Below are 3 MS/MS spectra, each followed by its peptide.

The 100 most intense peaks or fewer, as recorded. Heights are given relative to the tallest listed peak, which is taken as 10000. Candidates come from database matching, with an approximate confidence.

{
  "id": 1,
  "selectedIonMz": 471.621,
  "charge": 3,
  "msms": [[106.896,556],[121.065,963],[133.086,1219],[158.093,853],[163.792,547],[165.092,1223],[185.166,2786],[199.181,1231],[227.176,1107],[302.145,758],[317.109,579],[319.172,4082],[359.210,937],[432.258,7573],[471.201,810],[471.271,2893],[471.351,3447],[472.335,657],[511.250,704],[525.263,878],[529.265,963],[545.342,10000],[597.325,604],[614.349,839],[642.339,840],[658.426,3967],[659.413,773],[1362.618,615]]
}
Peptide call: VLSDGGLLILLSGR
Confidence: probable, 90%
Calculated mass: 1411.8399 Da
Neutral mass: 1411.841 Da
Annotation: 319.172 is y3, 432.258 is y4, 545.342 is y5, 658.426 is y6, 529.265 is b6, 642.339 is b7, 158.093 is y1-NH3, 302.145 is y3-NH3, 511.250 is b6-H2O, 185.166 is a2, 614.349 is a7, 199.181 is internal LL-CO, 227.176 is internal LL, 317.109 is internal SDGG

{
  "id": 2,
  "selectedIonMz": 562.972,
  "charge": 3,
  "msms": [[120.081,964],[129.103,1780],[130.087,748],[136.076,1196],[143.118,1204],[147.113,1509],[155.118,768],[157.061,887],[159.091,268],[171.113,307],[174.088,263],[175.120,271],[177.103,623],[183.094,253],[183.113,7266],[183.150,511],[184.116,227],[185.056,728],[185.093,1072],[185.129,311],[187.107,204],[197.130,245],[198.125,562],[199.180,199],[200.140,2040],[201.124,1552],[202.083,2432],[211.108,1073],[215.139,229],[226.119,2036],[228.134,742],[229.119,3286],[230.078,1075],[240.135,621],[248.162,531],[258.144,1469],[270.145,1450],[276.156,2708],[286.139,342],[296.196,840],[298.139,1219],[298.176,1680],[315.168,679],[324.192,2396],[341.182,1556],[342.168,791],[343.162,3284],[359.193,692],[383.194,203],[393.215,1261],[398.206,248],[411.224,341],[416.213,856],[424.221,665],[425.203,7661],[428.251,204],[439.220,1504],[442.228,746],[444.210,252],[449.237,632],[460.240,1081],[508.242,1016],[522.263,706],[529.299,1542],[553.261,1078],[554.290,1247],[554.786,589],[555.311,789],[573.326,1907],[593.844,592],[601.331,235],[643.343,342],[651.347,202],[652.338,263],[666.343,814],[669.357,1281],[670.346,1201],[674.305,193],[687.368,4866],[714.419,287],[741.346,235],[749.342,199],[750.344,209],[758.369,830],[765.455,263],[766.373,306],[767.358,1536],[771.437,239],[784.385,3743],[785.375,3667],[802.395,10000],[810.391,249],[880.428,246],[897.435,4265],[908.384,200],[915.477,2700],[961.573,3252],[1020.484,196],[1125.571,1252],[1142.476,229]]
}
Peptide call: SNLADPQPVKFEITK
Confidence: probable, 90%
Calculated mass: 1685.8988 Da
Neutral mass: 1685.894 Da
Annotation: 147.113 is y1, 248.162 is y2, 765.455 is y6, 961.573 is y8, 593.844 is y10²⁺, 202.083 is b2, 315.168 is b3, 129.103 is y1-H2O, 130.087 is y1-NH3, 185.056 is b2-NH3, 298.139 is b3-NH3, 174.088 is a2, 120.081 is Imm-F

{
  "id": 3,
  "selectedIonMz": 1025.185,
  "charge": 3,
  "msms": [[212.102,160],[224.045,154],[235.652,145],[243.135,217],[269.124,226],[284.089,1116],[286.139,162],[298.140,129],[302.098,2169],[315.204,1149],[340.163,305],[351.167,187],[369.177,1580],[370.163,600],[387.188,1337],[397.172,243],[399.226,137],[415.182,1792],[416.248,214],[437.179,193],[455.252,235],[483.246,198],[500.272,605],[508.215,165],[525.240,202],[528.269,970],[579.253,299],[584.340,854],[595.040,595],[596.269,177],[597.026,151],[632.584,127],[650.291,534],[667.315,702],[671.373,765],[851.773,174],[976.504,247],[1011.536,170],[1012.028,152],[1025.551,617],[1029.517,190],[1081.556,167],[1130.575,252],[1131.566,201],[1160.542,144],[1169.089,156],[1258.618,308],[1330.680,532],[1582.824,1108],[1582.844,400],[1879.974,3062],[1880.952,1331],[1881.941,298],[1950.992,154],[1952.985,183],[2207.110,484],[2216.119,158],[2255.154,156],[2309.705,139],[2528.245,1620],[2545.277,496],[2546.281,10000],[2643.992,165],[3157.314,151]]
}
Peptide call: EGDILPNGANAAAPAEPVKQTTQESPATPAK
Confidence: secure, 99%
Calculated mass: 3072.5364 Da
Neutral mass: 3072.533 Da
Annotation: 315.204 is y3, 416.248 is y4, 584.340 is y6, 671.373 is y7, 1029.517 is y10, 1130.575 is y11, 1258.618 is y12, 1582.844 is y15, 1879.974 is y18, 1950.992 is y19, 1011.536 is y20²⁺, 2207.110 is y22, 2546.281 is y26, 302.098 is b3, 415.182 is b4, 528.269 is b5, 399.226 is y4-NH3, 2528.245 is y26-H2O, 284.089 is b3-H2O, 397.172 is b4-H2O, 387.188 is a4, 500.272 is a5, 212.102 is internal PN, 269.124 is internal PNG, 286.139 is internal GDI, 298.140 is internal PAE, 340.163 is internal PNGA, 369.177 is internal APAE, 525.240 is internal PNGANA

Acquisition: The sample originates from Verticillium dahliae JR2. The enzyme used for digestion was trypsin. MS instrument: Q Exactive HF. Fragment m/z values are singly charged equivalents where a charge could be assigned, and as recorded otherwise.